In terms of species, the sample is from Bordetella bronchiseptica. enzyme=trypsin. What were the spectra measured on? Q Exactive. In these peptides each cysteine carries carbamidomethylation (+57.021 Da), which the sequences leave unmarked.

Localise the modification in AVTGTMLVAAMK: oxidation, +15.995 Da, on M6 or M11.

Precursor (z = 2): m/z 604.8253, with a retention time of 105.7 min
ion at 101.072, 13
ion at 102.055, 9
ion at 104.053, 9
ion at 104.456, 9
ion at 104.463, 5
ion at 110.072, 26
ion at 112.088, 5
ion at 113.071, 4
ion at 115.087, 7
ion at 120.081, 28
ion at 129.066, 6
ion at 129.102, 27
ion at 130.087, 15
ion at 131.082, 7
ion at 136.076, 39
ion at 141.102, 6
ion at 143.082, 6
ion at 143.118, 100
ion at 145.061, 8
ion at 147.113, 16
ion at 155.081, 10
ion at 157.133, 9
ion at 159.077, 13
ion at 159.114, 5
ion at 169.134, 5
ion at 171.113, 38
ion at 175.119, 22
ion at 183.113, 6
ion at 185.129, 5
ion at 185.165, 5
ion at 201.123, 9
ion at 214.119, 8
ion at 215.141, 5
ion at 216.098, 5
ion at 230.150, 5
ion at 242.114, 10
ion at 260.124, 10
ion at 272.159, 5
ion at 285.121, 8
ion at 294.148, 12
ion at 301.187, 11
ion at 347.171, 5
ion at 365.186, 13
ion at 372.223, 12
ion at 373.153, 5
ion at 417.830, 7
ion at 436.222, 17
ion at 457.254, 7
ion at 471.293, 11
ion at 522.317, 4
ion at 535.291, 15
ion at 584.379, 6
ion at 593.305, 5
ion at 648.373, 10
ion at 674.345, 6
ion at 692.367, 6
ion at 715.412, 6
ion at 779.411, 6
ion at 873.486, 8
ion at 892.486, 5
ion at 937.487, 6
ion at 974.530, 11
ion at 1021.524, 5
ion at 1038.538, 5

Ion(s) y3 at 365.186, y4 at 436.222 and y5 at 535.291: match for M11, no match for M6. Site = M11; peptide = AVTGTMLVAAM[+15.9949]K.

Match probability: 99%
Peak labels:
104.053	Imm-M
129.102	y1-H2O
130.087	y1-NH3
143.118	a2
147.113	y1
171.113	b2
230.150	y2-CH4SO
242.114	internal-TGT-H2O
260.124	internal-TGT
272.159	b3
294.148	y2
301.187	y3-CH4SO
365.186	y3
372.223	y4-CH4SO
436.222	y4
471.293	y5-CH4SO
535.291	y5
584.379	y6-CH4SO
648.373	y6
674.345	b7
715.412	y7-CH4SO
779.411	y7
873.486	y9-CH4SO
937.487	y9
974.530	y10-CH4SO
1021.524	y10-NH3
1038.538	y10